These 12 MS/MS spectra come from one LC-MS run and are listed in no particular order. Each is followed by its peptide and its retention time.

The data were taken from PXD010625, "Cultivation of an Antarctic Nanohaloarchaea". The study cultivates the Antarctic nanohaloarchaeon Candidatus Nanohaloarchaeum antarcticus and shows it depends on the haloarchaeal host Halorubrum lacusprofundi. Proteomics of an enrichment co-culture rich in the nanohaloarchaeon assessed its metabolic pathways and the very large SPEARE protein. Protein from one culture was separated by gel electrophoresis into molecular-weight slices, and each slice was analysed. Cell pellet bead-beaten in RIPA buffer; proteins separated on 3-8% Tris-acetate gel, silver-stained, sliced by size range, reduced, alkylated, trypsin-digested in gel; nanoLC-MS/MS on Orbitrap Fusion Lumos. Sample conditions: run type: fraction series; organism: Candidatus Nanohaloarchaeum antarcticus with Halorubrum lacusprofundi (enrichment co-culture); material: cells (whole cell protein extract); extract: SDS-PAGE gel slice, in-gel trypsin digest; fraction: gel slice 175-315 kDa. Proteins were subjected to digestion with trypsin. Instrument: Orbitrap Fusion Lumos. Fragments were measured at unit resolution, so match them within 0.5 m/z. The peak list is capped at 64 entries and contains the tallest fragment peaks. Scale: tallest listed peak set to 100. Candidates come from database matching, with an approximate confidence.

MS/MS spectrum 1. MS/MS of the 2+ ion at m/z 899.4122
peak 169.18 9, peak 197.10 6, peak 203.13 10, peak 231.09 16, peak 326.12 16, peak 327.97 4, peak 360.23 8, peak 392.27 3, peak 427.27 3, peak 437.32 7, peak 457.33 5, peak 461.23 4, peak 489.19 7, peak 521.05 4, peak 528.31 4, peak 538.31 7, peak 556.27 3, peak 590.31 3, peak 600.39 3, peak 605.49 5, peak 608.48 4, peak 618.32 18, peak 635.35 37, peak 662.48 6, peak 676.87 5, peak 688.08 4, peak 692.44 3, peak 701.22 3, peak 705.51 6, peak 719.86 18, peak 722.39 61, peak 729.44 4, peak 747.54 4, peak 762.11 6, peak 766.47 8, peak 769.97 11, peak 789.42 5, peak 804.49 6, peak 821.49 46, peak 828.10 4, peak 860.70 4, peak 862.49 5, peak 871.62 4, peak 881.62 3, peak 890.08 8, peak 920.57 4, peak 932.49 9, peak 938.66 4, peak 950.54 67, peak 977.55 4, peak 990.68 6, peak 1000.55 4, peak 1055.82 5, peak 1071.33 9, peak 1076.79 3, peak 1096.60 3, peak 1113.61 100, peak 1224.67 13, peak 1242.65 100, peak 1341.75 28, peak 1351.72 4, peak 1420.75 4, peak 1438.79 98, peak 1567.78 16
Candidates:
1) TEEPVEYEVSPSFER, probability 99%
Peaks accounted for: 1113.61 is y9 | 1242.65 is y10 | 1438.79 is y12 | 950.54 is y8 | 722.39 is y6 | 821.49 is y7 | 635.35 is y5 | 1341.75 is y11 | 719.86 is y12++ | 618.32 is y5-NH3 | 1567.78 is y13 | 231.09 is b2 | 1224.67 is y10-H2O | 203.13 is a2 | 932.49 is y8-H2O | 360.23 is b3 | 804.49 is y7-NH3 | 457.33 is b4 | 528.31 is a5 | 977.55 is b8 | 1420.75 is y12-H2O | 1096.60 is y9-NH3 | 556.27 is b5
Eluted at 31.1 min

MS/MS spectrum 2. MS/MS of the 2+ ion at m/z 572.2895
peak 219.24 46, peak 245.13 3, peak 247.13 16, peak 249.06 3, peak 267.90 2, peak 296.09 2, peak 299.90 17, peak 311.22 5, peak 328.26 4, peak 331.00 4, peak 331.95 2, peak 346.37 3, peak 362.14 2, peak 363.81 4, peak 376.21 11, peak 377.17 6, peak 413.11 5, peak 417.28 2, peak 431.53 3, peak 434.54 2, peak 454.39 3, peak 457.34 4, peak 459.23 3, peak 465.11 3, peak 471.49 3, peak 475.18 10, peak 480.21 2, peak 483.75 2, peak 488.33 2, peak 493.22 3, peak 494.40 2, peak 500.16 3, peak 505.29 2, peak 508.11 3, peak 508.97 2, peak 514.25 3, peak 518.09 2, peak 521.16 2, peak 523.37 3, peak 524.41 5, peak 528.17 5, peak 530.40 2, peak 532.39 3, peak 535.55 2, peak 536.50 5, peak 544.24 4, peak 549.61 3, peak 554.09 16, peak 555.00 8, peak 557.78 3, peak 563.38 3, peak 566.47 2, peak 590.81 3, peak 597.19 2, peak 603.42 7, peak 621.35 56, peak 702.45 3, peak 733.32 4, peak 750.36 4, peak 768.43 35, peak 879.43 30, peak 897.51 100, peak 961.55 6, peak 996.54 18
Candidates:
1) FVEFPFTEK, probability 99%
Peaks accounted for: 897.51 is y7 | 621.35 is y5 | 219.24 is a2 | 768.43 is y6 | 879.43 is y7-H2O | 996.54 is y8 | 247.13 is b2 | 376.21 is b3 | 523.37 is b4 | 505.29 is b4-H2O
Eluted at 35.8 min

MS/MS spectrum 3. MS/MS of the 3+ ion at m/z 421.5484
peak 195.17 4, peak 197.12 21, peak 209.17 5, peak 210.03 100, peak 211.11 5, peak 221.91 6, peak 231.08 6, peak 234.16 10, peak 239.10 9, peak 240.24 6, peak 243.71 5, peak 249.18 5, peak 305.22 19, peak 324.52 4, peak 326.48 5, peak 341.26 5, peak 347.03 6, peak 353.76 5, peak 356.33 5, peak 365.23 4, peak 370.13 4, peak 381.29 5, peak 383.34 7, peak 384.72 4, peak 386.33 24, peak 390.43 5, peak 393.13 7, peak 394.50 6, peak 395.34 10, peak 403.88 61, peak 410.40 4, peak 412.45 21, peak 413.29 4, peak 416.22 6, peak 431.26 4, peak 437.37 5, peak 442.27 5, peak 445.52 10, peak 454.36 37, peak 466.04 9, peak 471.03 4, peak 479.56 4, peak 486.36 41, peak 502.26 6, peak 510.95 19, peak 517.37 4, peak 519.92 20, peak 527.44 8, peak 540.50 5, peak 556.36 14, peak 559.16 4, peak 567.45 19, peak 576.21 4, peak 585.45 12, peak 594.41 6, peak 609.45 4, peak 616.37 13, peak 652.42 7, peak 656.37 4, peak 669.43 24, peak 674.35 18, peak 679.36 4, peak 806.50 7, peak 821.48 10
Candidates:
1) [-17.0265]-QLMTHINHASK, probability 99%
Peaks accounted for: 403.88 is y7++ | 454.36 is y8++ | 669.43 is y6 | 197.12 is a2 | 519.92 is y9++ | 567.45 is y10-H2O++ | 510.95 is y9-H2O++ | 305.22 is y3 | 556.36 is y5 | 445.52 is y8-H2O++ | 234.16 is y2 | 821.48 is b7 | 806.50 is y7 | 594.41 is b5 | 442.27 is y4 | 356.33 is b3
Eluted at 25.8 min

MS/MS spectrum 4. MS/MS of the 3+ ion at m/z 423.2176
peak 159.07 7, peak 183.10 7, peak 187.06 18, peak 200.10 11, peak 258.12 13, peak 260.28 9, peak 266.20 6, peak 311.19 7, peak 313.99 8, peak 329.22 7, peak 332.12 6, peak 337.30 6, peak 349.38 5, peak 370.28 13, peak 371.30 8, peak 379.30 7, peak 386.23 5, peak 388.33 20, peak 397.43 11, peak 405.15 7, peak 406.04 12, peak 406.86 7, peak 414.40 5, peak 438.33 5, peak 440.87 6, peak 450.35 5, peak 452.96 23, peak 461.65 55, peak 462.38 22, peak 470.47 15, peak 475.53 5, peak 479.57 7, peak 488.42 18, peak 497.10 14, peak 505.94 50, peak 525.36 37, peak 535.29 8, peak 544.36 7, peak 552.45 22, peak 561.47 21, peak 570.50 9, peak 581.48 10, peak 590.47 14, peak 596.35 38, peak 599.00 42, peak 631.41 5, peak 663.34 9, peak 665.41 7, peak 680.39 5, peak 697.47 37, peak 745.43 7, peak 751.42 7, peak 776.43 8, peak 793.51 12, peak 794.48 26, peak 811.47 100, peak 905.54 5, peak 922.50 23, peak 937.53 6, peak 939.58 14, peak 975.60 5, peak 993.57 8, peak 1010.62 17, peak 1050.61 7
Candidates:
1) AGEAQNTAHQLK, probability 99%
Peaks accounted for: 811.47 is y7 | 505.94 is y9++ | 599.00 is y11++ | 596.35 is y5 | 525.36 is y4 | 697.47 is y6 | 794.48 is y7-NH3 | 922.50 is y8-NH3 | 552.45 is b11-H2O++ | 561.47 is b11++ or y10-H2O++ | 388.33 is y3 | 1010.62 is y9 | 470.47 is y8++ | 939.58 is y8 | 258.12 is b3 | 370.28 is y3-H2O | 793.51 is y7-H2O | 397.43 is y7-H2O++ | 570.50 is y10++ | 260.28 is y2 | 993.57 is y9-NH3 | 311.19 is b4-H2O | 329.22 is b4 | 440.87 is b9++ | 680.39 is y6-NH3 | 349.38 is y6++
Eluted at 19.7 min

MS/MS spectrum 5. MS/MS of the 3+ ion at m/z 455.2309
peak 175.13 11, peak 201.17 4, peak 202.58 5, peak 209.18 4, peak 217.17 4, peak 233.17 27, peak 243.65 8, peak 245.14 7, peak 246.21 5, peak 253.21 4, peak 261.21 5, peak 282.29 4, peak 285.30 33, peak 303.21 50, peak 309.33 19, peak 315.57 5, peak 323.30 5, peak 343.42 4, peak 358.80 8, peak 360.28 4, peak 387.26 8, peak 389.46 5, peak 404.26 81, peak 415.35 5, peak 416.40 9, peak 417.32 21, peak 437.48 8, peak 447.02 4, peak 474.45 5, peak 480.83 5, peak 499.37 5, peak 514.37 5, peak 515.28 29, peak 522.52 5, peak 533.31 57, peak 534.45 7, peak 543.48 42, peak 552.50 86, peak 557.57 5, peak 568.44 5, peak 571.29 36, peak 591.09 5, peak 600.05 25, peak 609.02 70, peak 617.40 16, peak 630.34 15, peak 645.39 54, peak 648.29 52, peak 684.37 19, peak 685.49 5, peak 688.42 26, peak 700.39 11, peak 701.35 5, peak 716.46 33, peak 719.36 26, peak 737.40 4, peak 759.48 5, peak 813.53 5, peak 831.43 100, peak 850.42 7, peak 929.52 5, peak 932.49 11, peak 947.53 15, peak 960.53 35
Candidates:
1) FIRPMADETGAR, probability 99%
Peaks accounted for: 831.43 is b7 | 552.50 is y10++ | 404.26 is y4 | 609.02 is y11++ | 533.31 is y5 | 645.39 is b5 | 648.29 is y6 | 303.21 is y3 | 960.53 is b8 | 716.46 is b6 | 285.30 is y3-H2O | 515.28 is y5-H2O | 233.17 is a2 | 688.42 is a6 | 719.36 is y7 | 600.05 is y11-H2O++ | 417.32 is b3 | 617.40 is a5 | 947.53 is y9 | 630.34 is y6-H2O | 932.49 is a8 | 175.13 is y1 | 416.40 is b7++ | 358.80 is b6++ | 387.26 is y4-NH3 | 850.42 is y8 | 534.45 is y5 M+1 | 474.45 is y9++ | 261.21 is b2 | 514.37 is b4 | 323.30 is b5++ | 480.83 is b8++ | 360.28 is y7++ | 209.18 is b3++
Eluted at 25.5 min

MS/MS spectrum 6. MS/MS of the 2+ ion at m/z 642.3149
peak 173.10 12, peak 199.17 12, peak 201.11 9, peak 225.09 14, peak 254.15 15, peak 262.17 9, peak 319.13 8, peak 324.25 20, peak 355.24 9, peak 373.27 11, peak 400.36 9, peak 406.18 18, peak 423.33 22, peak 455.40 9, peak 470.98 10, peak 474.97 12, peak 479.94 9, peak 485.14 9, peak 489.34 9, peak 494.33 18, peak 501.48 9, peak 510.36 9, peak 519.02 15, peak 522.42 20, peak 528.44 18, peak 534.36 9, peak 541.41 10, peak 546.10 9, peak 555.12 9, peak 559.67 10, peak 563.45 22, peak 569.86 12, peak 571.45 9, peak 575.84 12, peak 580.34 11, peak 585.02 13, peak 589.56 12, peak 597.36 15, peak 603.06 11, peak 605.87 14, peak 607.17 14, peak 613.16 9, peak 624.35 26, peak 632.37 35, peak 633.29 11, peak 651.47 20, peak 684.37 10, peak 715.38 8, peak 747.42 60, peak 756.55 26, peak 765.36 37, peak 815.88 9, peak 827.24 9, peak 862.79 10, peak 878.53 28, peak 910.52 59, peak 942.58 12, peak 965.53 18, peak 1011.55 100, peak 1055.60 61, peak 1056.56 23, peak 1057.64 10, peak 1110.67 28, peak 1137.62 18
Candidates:
1) SHVVVENLSGDQ, probability 99%
Peaks accounted for: 747.42 is b7-H2O | 765.36 is b7 | 878.53 is b8 | 423.33 is b4 | 324.25 is b3 | 522.42 is b5 | 651.47 is b6 | 1137.62 is b11 | 406.18 is y4 | 494.33 is a5 | 965.53 is b9 | 225.09 is b2 | 262.17 is y2 | 319.13 is y3
Eluted at 26.0 min

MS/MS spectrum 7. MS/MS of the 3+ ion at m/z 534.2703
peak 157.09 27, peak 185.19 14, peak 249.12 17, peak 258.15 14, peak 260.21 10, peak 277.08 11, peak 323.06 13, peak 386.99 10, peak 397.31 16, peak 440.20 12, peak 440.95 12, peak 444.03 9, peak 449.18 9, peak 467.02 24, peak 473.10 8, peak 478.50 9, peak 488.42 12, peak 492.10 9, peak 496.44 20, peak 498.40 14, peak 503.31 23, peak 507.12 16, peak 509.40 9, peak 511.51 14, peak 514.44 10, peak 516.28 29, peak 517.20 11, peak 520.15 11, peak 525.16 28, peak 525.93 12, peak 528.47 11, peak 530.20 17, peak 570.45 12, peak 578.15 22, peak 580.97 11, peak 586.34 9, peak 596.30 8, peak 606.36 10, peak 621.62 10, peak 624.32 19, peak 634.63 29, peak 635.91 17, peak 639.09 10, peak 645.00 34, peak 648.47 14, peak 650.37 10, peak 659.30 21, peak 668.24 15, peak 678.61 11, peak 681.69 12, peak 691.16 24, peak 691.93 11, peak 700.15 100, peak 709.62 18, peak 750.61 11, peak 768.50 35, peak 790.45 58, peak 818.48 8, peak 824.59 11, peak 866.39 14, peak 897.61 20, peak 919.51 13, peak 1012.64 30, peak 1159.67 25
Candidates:
1) AIQEFDEGSQVHLK, probability 99%
Peaks accounted for: 700.15 is y12-H2O++ | 768.50 is y7 | 645.00 is y11++ | 1012.64 is y9 | 1159.67 is y10 | 496.44 is y4 | 897.61 is y8 | 624.32 is y5 | 397.31 is y3 | 507.12 is y9++ | 185.19 is b2 | 528.47 is p-H2O+++ | 260.21 is y2
Eluted at 28.0 min

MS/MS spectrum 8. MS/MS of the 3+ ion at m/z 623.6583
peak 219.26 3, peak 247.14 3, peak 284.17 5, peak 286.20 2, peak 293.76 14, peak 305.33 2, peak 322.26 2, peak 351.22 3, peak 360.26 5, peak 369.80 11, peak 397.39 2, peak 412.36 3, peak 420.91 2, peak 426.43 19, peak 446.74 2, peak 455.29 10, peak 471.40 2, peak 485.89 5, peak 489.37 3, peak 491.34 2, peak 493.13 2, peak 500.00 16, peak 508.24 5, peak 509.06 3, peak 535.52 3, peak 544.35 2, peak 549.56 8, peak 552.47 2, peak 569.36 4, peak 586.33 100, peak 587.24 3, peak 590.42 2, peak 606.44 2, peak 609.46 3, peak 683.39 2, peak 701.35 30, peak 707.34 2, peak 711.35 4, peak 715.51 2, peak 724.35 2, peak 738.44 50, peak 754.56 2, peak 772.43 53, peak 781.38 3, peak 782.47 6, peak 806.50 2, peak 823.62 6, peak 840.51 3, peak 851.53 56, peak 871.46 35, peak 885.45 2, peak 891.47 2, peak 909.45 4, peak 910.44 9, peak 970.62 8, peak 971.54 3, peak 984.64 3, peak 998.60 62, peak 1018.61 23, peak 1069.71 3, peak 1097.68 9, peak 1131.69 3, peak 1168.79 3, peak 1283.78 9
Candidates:
1) GRLQPGEIFVADPEQGR, probability 99%
Peaks accounted for: 586.33 is y5 | 998.60 is b9 | 851.53 is b8 | 772.43 is y7 | 738.44 is b7 | 871.46 is y8 | 701.35 is y6 | 1018.61 is y9 | 426.43 is b8++ | 500.00 is b9++ | 293.76 is y5++ | 369.80 is b7++ | 455.29 is b4 | 1283.78 is b12 | 1097.68 is b10 | 970.62 is a9 | 549.56 is b10++ | 360.26 is y3 | 569.36 is y5-NH3 | 587.24 is y5 M+1 | 609.46 is b6 | 489.37 is y4 | 1168.79 is b11 | 351.22 is y6++ | 1131.69 is y10 | 552.47 is b5 | 305.33 is b6++
Eluted at 31.2 min

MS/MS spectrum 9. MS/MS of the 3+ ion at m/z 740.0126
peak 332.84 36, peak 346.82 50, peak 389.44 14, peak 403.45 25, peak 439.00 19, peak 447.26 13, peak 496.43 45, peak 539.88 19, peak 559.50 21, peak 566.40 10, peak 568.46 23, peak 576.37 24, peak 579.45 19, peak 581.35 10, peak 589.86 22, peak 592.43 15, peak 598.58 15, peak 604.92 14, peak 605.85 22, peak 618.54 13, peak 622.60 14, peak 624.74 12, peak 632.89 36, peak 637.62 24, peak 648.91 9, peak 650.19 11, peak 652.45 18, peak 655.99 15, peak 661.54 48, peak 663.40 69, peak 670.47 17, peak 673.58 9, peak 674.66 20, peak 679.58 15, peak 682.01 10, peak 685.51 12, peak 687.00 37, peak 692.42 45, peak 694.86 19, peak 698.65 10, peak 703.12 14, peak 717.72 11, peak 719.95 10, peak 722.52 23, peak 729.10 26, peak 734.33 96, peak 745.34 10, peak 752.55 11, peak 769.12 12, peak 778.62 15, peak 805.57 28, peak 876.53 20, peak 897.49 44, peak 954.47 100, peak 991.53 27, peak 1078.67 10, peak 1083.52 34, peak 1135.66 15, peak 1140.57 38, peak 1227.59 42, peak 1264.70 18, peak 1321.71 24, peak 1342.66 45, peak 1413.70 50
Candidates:
1) HRNGNIIADSGEGYASESNAR, probability 99%
Peaks accounted for: 954.47 is y9 | 663.40 is y6 | 1413.70 is y14 | 346.82 is b6++ | 661.54 is b13++ | 1342.66 is y13 | 496.43 is b9++ | 692.42 is b6 | 897.49 is y8 | 1227.59 is y12 | 1140.57 is y11 | 632.89 is b12++ | 1083.52 is y10 | 805.57 is b7 | 991.53 is b9 | 403.45 is b7++ | 1321.71 is b13 | 576.37 is y5 | 568.46 is b11++ | 559.50 is b11-H2O++ | 876.53 is b8 | 439.00 is b8++ | 539.88 is b10++ | 579.45 is b5 | 1264.70 is b12 | 778.62 is b15++ | 1135.66 is b11 | 447.26 is y4 | 1078.67 is b10
Eluted at 24.3 min

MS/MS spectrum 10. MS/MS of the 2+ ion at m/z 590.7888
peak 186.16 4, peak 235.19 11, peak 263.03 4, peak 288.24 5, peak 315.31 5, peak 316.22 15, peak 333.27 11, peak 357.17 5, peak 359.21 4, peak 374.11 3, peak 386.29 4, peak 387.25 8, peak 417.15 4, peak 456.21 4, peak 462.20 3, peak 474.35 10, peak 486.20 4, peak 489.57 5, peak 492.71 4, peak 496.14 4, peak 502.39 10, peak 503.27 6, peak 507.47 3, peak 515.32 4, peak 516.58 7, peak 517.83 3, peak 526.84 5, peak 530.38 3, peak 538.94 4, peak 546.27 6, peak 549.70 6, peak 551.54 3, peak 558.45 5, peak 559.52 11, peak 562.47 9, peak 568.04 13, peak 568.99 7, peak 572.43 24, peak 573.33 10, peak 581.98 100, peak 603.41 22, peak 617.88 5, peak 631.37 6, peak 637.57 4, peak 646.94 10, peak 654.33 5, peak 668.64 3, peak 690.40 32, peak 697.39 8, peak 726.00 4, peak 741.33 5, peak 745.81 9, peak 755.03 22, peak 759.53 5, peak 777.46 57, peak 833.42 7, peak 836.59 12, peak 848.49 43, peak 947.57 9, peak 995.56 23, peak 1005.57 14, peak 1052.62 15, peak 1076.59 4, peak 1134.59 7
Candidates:
1) QGFASSTQQAR, probability 99%
Peaks accounted for: 581.98 is p-H2O++ | 777.46 is y7 | 848.49 is y8 | 690.40 is y6 | 995.56 is y9 | 603.41 is y5 | 1052.62 is y10 | 316.22 is b3-NH3 | 333.27 is b3 | 502.39 is y4 | 474.35 is b5-NH3 | 387.25 is b4-NH3 | 759.53 is y7-H2O | 315.31 is b3-H2O | 357.17 is y3-NH3 | 526.84 is y10++ | 386.29 is b4-H2O | 186.16 is b2
Eluted at 21.8 min

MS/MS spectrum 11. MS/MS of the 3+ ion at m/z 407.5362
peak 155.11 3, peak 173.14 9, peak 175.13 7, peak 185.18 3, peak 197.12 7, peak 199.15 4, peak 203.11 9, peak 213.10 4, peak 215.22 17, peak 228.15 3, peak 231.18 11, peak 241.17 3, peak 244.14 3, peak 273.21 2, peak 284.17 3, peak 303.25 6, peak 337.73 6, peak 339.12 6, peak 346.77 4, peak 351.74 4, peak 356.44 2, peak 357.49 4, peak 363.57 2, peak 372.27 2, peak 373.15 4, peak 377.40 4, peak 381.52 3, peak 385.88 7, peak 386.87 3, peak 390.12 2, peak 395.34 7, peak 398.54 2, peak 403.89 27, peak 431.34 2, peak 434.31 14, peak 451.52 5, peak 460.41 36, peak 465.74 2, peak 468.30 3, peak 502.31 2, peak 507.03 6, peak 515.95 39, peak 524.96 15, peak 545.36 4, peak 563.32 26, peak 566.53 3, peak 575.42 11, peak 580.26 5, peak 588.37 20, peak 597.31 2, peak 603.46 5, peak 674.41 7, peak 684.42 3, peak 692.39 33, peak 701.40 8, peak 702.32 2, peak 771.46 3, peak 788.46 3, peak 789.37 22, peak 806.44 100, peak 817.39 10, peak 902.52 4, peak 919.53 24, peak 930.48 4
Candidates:
1) ATEINEEMKR, probability 99%
Peaks accounted for: 806.44 is y6 | 515.95 is y8-H2O++ | 460.41 is y7++ | 692.39 is y5 | 403.89 is y6++ | 563.32 is y4 | 919.53 is y7 | 789.37 is y6-NH3 | 524.96 is y8++ | 434.31 is y3 | 575.42 is y9++ | 173.14 is b2 | 674.41 is y5-H2O | 175.13 is y1 | 303.25 is y2 | 545.36 is y4-H2O | 346.77 is y5++ | 155.11 is b2-H2O | 284.17 is b3-H2O | 788.46 is y6-H2O
Eluted at 22.3 min

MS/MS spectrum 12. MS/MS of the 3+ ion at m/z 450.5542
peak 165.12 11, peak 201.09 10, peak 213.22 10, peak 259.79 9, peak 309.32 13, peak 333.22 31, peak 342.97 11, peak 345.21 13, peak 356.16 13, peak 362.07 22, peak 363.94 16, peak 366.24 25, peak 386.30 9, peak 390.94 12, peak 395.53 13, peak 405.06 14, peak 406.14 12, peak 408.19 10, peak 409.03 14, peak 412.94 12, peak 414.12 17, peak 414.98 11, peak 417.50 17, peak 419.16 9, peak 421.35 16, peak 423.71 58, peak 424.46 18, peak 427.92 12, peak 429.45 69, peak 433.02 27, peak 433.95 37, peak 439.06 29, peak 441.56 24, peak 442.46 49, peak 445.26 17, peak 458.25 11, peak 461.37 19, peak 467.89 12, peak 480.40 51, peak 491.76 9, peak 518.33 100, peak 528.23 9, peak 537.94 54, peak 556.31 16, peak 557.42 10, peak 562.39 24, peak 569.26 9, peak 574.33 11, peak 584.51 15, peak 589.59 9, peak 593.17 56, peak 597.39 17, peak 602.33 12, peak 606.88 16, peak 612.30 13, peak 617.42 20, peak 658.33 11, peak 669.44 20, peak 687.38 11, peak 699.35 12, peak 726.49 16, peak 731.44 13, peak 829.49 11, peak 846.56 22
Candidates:
1) M[+15.9949]QDIDNVGKTGR, probability 99%
Peaks accounted for: 518.33 is y5 | 423.71 is y8++ | 537.94 is y10++ | 480.40 is y9++ | 333.22 is y3 | 366.24 is y7++ | 846.56 is y8 | 617.42 is y6 | 461.37 is y4 | 731.44 is y7 | 309.32 is y6++ | 259.79 is y5++
Eluted at 21.5 min